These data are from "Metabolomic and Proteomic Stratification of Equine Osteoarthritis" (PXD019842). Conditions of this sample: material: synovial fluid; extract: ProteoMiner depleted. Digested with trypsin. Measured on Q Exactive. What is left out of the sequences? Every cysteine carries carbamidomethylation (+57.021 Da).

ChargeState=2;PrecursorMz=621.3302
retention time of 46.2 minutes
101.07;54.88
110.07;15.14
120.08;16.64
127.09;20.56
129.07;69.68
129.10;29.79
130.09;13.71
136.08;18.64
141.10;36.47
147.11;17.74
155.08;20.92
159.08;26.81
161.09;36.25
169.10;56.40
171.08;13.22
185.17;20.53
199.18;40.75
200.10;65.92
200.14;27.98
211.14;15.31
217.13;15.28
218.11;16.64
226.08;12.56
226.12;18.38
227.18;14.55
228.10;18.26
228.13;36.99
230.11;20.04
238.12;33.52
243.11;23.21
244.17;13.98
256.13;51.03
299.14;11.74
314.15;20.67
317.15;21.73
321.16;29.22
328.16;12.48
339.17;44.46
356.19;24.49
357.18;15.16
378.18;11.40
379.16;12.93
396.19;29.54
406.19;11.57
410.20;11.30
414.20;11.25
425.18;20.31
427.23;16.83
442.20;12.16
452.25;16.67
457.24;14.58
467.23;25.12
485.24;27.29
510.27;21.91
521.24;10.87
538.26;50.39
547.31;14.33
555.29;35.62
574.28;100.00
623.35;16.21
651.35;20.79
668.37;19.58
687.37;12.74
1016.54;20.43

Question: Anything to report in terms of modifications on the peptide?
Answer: The answer is no.

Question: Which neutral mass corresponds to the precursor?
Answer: It comes to 1240.646 Da, via (m/z − 1.00728) × 2.

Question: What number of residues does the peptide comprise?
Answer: 14 amino acid residues.

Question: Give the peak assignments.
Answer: 161.09 y2 | 218.11 y3 | 406.19 y5 | 574.28 y7 | 687.37 y8 | 129.07 b2 | 200.10 b3 | 328.16 b4 | 442.20 b5 | 555.29 b6 | 668.37 b7 | 425.18 b5-NH3 | 538.26 b6-NH3 | 651.35 b7-NH3 | 101.07 a2 | 230.11 internal TGA | 238.12 internal PAS-H2O | 256.13 internal PAS | 314.15 internal AQN | 317.15 internal ASTG | 356.19 internal QNI | 357.18 internal PAST | 414.20 internal PASTG | 427.23 internal AQNI | 485.24 internal PASTGA

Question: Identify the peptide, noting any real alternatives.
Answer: GAAQNIIPASTGAA
Estimated confidence: very strong, 99%

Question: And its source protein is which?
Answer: Glyceraldehyde-3-phosphate dehydrogenase (GAPDH, F6YV40), residues 230 to 243; the same sequence is also encoded elsewhere (other genes: 6).

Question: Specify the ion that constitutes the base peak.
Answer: It is y7 at m/z 574.28: the last 7 residues (PASTGAA), charge 1+.